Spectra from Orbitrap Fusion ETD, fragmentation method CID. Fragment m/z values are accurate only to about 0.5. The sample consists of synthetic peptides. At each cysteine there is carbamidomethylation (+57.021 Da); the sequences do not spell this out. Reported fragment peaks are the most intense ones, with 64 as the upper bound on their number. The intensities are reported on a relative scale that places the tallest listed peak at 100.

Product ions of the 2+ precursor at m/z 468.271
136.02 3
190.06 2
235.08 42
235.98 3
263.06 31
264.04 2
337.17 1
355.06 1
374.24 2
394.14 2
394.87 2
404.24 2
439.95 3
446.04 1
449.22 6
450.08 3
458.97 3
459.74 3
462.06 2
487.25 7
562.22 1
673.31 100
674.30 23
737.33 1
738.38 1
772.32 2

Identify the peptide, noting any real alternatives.
YVWINLK
Estimated confidence: 98%
Lower-ranked matches: none

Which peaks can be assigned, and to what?
374.24: y3
487.25: y4
673.31: y5
263.06: b2
449.22: b3
562.22: b4
235.08: a2
674.30: y5+i

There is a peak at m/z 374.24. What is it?
The ion y3 gives the peak at m/z 374.24; it corresponds to the last 3 residues (NLK), charge 1+.

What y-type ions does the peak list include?
y3, y4 and y5.